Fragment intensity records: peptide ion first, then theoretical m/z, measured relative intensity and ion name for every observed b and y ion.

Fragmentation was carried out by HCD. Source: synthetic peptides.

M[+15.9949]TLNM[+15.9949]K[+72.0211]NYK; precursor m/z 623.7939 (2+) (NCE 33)
147.11 308 y1
249.09 766 b2
310.18 323 y2
362.17 233 b3
424.22 391 y3
443.21 59 y6(2+)
476.22 50 b4
499.75 94 y7(2+)
623.25 49 b5
624.34 511 y4
771.37 364 y5
885.41 999 y6
998.50 584 y7
1099.55 128 y8

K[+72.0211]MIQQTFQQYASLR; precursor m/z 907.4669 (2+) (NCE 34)
175.12 999 y1
332.16 143 b2
375.24 50 y3
445.25 38 b3
609.34 45 y5
737.39 43 y6
865.45 62 y7
1113.57 75 y9
1241.63 112 y10
1369.69 101 y11
1482.77 63 y12

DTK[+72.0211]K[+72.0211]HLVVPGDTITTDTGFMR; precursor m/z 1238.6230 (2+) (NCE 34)
175.12 162 y1
417.20 146 b3
611.30 428 y5
617.31 145 b4
754.37 534 b5
827.37 32 y7
867.46 562 b6
928.42 45 y8
930.47 41 y17(2+)
966.53 473 b7
1065.59 323 b8
1142.55 246 y10
1314.60 59 y12
1411.65 999 y13
1510.72 351 y14
1609.79 248 y15
1722.87 195 y16
1859.93 70 y17

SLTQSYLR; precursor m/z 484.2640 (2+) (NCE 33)
175.12 212 y1
201.12 249 b2
288.20 64 y2
302.17 37 b3
333.68 11 y5(2+)
384.21 14 y6(2+)
451.27 105 y3
538.30 572 y4
666.36 334 y5
767.40 999 y6
880.49 8 y7

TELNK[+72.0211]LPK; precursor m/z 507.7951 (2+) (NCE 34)
147.11 313 y1
231.10 826 b2
244.17 987 y2
344.18 33 b3
357.25 190 y3
557.37 177 y4
658.34 39 b5
671.41 432 y5
784.49 999 y6
913.54 123 y7

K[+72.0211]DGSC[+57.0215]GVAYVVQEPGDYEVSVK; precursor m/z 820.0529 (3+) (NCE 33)
147.11 94 y1
246.18 31 y2
316.15 60 b2
333.21 117 y3
373.17 24 b3
432.28 108 y4
460.20 25 b4
497.25 220 y9(2+)
561.32 140 y5
620.23 42 b5
677.26 14 b6
724.39 120 y6
806.40 41 y14(2+)
839.41 42 y7
896.44 163 y8
993.49 999 y9
1122.53 151 y10
1250.59 68 y11
1349.66 90 y12
1448.73 17 y13

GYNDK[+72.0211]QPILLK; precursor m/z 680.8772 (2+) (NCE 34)
147.11 891 y1
221.09 114 b2
260.20 720 y2
373.28 369 y3
450.16 75 b4
583.42 999 y5
711.48 123 y6
911.59 256 y7
1026.62 292 y8
1140.66 175 y9

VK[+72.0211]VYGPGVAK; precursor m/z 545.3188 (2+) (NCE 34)
147.11 246 y1
218.15 180 y2
300.19 874 b2
317.22 49 y3
374.24 25 y4
387.21 11 b7(2+)
399.26 157 b3
471.29 299 y5
495.78 45 y9(2+)
528.31 491 y6
562.32 10 b4
619.34 24 b5
691.38 874 y7
773.42 65 b7
790.45 999 y8
872.49 10 b8
990.56 160 y9

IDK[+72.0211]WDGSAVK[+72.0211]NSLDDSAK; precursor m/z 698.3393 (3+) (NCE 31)
147.11 378 y1
218.15 92 y2
229.12 225 b2
305.18 188 y3
365.67 5 b5(2+)
394.18 20 b6(2+)
420.21 264 y4
425.20 4 y8(2+)
429.23 315 b3
437.70 13 b7(2+)
525.26 168 y9(2+)
535.24 269 y5
574.79 35 y10(2+)
610.31 7 y11(2+)
615.31 72 b4
648.32 200 y6
653.83 26 y12(2+)
679.83 3 b11(2+)
682.34 73 y13(2+)
730.34 59 b5
735.35 541 y7
787.36 66 b6
849.39 999 y8
874.39 91 b7
945.43 167 b8
1044.50 231 b9
1049.51 566 y9
1148.58 80 y10
1306.65 18 y12

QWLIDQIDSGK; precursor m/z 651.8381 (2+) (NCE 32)
147.11 156 y1
204.13 191 y2
260.14 2 y5(2+)
291.17 589 y3
315.15 267 b2
324.17 3 y6(2+)
381.69 2 y7(2+)
406.19 417 y4
428.23 214 b3
438.23 19 y8(2+)
519.28 256 y5
541.31 11 b4
587.81 7 y10(2+)
647.34 258 y6
656.34 16 b5
762.36 999 y7
784.40 3 b6
875.45 673 y8
897.48 3 b7
988.53 536 y9
1012.51 4 b8
1156.56 17 b10
1174.61 33 y10

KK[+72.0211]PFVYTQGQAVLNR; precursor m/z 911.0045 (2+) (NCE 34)
175.12 316 y1
329.22 388 b2
572.35 53 y5
757.43 60 y7
885.49 56 y8
986.54 195 y9
1149.60 369 y10
1248.67 144 y11
1249.66 109 b10
1395.74 57 y12
1492.79 999 y13